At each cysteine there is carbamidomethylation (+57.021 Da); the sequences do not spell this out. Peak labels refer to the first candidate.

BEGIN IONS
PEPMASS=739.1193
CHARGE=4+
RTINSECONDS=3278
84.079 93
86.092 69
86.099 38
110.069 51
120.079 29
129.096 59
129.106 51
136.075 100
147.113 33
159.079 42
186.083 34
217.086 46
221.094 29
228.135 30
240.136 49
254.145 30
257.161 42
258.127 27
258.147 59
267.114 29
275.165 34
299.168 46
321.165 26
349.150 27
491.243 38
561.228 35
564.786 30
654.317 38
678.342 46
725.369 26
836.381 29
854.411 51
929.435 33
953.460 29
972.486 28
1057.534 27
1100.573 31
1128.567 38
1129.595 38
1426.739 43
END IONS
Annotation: 147.113: y1 +K | 275.165: y2 +Q | 491.243: y4 +TD | 654.317: y5 +Y | 725.369: y6 +A | 854.411: y7 +E | 953.460: y8 +V | 561.228: b5 | 1057.534: b10 | 1128.567: b11 +A | 564.786: b11²⁺ | 678.342: b13²⁺ +IN | 1426.739: b14 +A | 972.486: b19²⁺ | 129.106: y1-H2O | 257.161: y2-H2O | 258.147: y2-NH3 | 836.381: y7-H2O | 1100.573: a11 | 159.079: internal TG | 217.086: internal SE | 228.135: internal IN | 299.168: internal AIN | 84.079: immonium K-NH3 | 86.099: immonium L/I | 136.075: immonium Y
Sequence: KN(deam)DSDGRLVAAINAVTSETGVEAYTDQK (0.75); alternatively other (0.25)
Measured neutral mass: 2952.448 Da

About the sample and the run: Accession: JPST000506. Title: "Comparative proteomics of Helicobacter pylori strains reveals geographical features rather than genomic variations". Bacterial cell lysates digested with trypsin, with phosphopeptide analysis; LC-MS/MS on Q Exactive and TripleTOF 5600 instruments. Conditions of this sample: organism: Helicobacter pylori. Digested with trypsin.